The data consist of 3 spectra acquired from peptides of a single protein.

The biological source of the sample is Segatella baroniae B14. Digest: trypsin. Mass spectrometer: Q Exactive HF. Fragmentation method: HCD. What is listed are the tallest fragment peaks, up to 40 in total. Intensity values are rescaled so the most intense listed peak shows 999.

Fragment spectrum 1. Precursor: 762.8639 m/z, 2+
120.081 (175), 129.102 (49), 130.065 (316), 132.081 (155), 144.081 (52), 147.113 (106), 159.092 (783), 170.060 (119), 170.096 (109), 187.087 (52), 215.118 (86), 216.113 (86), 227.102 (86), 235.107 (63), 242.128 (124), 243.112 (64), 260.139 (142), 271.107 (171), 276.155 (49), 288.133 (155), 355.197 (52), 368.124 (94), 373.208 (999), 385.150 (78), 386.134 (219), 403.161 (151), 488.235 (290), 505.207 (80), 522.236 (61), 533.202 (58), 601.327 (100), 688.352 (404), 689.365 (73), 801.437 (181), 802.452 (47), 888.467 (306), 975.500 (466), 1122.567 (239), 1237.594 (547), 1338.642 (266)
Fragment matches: y1 +K (147.113), y2 +E (276.155), y3 +P (373.208), y4 +D (488.235), y6 +SI (688.352), y7 +L (801.437), y8 +S (888.467), y9 +S (975.500), y10 +F (1122.567), y11 +D (1237.594), y12 +T (1338.642), b2 +WT (288.133), b3 +D (403.161), y1-H2O (129.102), y3-H2O (355.197), b3-H2O (385.150), a2 (260.139), int PE (227.102), int FS (235.107), immonium F (120.081), immonium W (159.092)
Candidates: {"WTDFSSLSIDPEK": 0.99}

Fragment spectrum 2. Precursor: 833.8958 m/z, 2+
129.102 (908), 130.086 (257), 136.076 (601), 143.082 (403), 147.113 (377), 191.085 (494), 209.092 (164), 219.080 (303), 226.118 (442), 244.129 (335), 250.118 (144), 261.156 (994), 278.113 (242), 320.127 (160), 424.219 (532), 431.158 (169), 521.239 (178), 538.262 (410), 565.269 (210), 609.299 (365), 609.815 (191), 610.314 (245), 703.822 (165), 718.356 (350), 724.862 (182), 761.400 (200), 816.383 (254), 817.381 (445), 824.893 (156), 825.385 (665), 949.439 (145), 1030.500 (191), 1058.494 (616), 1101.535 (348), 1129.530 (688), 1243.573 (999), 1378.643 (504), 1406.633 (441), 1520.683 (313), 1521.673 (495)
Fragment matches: y1 +K (147.113), y2 +N (261.156), y3 +Y (424.219), y4 +N (538.262), y5 +A (609.299), y8 +DPQ (949.439), y10²⁺ +LR (609.815), y12²⁺ +TE (724.862), b2 +SM (219.080), b3 +T (320.127), b6 +ELR (718.356), b9 +DPQ (1058.494), b10 +A (1129.530), b10²⁺ (565.269), b11 +N (1243.573), b12 +Y (1406.633), b12²⁺ (703.822), b13 +N (1520.683), y1-H2O (129.102), y1-NH3 (130.086), y2-NH3 (244.129), y4-NH3 (521.239), y7-NH3 (817.381), b4-H2O (431.158), a2 (191.085), a9 (1030.500), a10 (1101.535), a12 (1378.643), p-H2O²⁺ (824.893), p-NH3²⁺ (825.385), int PQ (226.118), int NY-CO (250.118), int NY (278.113), immonium Y (136.076), y10²⁺ isotope (610.314)
Candidates: {"SMTELRDPQANYNK": 0.98}

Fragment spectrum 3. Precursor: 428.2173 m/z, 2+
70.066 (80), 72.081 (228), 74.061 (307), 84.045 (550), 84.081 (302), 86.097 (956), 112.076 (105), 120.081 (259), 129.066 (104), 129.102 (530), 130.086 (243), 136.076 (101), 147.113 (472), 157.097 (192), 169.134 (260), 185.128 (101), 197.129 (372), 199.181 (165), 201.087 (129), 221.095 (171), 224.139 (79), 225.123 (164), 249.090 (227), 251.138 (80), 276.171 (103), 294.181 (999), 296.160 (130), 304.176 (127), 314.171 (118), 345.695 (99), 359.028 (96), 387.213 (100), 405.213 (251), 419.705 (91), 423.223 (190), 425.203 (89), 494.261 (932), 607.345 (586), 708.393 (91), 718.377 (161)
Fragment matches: y1 +K (147.113), y2 +F (294.181), y3 +E (423.223), y4 +A (494.261), y5 +L (607.345), y5²⁺ (304.176), y6 +T (708.393), b2 +M(ox)T (249.090), y1-H2O (129.102), y1-NH3 (130.086), y2-H2O (276.171), y3-H2O (405.213), y6-H2O²⁺ (345.695), a2 (221.095), p-NH3²⁺ (419.705), int LA (185.128), int AE (201.087), int LAE-H2O (296.160), int LAE (314.171), immonium T (74.061), immonium E-H2O (84.045), immonium K-NH3 (84.081), immonium L/I (86.097), immonium F (120.081)
Candidates: {"M(ox)TLAEFK": 0.99}

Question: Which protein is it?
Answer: Endopeptidase PepO (pepO, D8DYM9).

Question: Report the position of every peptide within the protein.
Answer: SMTELRDPQANYNK (225-238), MTLAEFK (239-245), WTDFSSLSIDPEK (413-425).

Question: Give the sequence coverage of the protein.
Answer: Coverage: 34 of 668 residues, 5%.